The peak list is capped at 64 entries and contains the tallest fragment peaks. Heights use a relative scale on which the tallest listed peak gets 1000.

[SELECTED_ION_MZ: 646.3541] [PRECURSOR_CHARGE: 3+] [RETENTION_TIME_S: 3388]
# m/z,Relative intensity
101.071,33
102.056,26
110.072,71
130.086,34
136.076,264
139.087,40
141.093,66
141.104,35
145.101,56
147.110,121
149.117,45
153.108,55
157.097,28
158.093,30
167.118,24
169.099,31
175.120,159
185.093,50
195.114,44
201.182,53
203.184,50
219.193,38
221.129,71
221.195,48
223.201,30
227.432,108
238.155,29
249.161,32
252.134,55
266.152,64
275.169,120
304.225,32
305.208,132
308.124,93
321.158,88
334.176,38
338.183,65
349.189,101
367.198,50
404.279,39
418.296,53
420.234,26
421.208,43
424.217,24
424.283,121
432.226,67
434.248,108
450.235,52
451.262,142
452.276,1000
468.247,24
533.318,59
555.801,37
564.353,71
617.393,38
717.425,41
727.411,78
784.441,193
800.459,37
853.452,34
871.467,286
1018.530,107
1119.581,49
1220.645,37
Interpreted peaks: 136.08 (Imm-Y) | 158.09 (y1-NH3) | 167.12 (int(PP-CO)) | 169.10 (int(PA)) | 175.12 (y1) | 195.11 (int(PP)) | 266.15 (int(PPA)) | 308.12 (int(SGY)) | 321.16 (y2-NH3) | 334.18 (int(GYL)) | 338.18 (y2) | 367.20 (int(PPAT)) | 421.21 (int(ATTF)) | 424.28 (a1) | 434.25 (y3-NH3) | 451.26 (y3) | 452.28 (b1) | 468.25 (int(PPATT)) | 564.35 (y4) | 717.43 (b4) | 727.41 (y5) | 784.44 (y6) | 800.46 (b5-H2O) | 853.45 (y7-H2O) | 871.47 (y7) | 1018.53 (y8) | 1119.58 (y9) | 1220.65 (y10)
Suggested sequence: (itraq8)-FPPATTFSGYLLYR
Estimated confidence: 0.99
Modified residues: an iTRAQ 8-plex tag on the N-terminus
Monoisotopic mass: 1936.0401 Da
Cleavages seen: 11 of 13
Source protein: Multimerin-1 (MMRN1, A0A452FPQ0)
Organism: Capra hircus
Measured neutral mass: 1936.040 Da

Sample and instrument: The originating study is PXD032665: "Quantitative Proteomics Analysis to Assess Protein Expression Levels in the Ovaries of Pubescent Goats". Sample source (organism): Capra hircus. Sample details: strain: Anhui white goat; material: ovary; itraq mix: prepubertal and pubertal ovaries. Cleaved with trypsin. MS/MS acquired on Q Exactive HF.